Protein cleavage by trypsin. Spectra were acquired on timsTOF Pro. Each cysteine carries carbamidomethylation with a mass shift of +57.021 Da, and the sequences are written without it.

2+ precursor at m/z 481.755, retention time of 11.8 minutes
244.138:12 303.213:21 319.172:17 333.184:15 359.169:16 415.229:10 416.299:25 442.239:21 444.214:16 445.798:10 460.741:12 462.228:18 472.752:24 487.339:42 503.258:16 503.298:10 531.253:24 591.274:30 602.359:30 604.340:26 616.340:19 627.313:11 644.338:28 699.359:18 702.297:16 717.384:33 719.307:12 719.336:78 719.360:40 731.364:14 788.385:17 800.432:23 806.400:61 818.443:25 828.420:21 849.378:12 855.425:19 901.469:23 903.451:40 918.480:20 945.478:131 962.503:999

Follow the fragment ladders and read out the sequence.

The precursor is at m/z 481.755, its charge is 2+, and its neutral mass is 961.495 Da.

y fragments, read from the C-terminus, starting with one water and one proton (19.018):
y ion 319.172: +300.154 = a gap (residues unknown)
y ion 503.298: +184.126 = a gap that fits A + L/I (order open)
y ion 604.340: +101.042 = T
y ion 719.360: +115.020 = D
y ion 806.400: +87.040 = S
Delta (MH+ - last y): 156.10 = R

The b series is read from the N-terminus and starts from a proton (1.007):
b2 244.138: +243.131 = a gap that fits D + K, or R + S (order open)
b3 359.169: +115.031 = D
b5 531.253: +172.084 = a gap that fits A + T (order open)
b6 644.338: +113.085 = L/I
b7 731.364: +87.026 = S
b8 788.385: +57.021 = G
The last b ion falls 156.11 short of MH+ minus water, which corresponds to R

Given the precursor mass, the b ion at 531.253 and the y ion at 503.298 break bonds that are 71.04 apart: A

We match the spectrum to RSDTALSGR, calculated mass 961.494 Da. The ladders do not distinguish L from I.

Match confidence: 99%
Annotation: 319.172 -> y3, 503.298 -> y5, 604.340 -> y6, 719.360 -> y7, 806.400 -> y8, 244.138 -> b2, 359.169 -> b3, 531.253 -> b5, 644.338 -> b6, 731.364 -> b7, 788.385 -> b8, 415.229 -> y4-17, 627.313 -> b6-17, 503.258 -> a5, 616.340 -> a6, 472.752 -> precursor-18^2, 962.503 -> precursor